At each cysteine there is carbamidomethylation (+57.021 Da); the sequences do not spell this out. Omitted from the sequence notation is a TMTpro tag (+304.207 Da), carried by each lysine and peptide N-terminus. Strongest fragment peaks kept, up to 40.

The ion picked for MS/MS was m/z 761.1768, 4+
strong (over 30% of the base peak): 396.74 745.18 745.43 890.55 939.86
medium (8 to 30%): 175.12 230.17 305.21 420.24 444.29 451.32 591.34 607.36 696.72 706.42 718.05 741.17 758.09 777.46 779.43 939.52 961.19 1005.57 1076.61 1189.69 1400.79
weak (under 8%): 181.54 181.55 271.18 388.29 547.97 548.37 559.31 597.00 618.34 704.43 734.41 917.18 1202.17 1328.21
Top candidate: DRPFM[Oxidation]GGQKPNLADLAVYGVLR
Certainty: very high
PTMs: oxidation on M5
Molecular formula: C124[13C]14H223N33[15N]4O37S
Theoretical neutral mass: 3040.6777 Da
Precursor error: +0.1 ppm
Matched intensity: 68%
Bonds covered: 12 of 21
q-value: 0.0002
From protein: Prostaglandin E synthase 2 (Ptges2, Q8BWM0)
Protein's organism: Mus musculus
Precursor neutral mass: 3040.678 Da
Stretches of unproven order: R2-K9, P10-N11, V20-L21
Matched peaks:
mz,ion
175.12,y1
271.18,y2-NH3
305.21,whole tag
420.24,b1
444.29,y4
547.97,b9 3+
559.31,b2-NH3
607.36,y5
618.34,b11 3+
706.42,y6
718.05,b14 3+
745.18,parent-CH4SO 4+
745.43,parent-CH4SO 4+ iso1
777.46,y7
779.43,b16 3+
890.55,y8
1005.57,y9
1076.61,y10
1189.69,y11
1328.21,b19 2+
1400.79,y13

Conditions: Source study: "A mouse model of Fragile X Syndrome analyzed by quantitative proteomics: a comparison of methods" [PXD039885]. The sample was prepared from Mus musculus. Protease: trypsin. Instrument = Orbitrap Eclipse; fragmentation = HCD.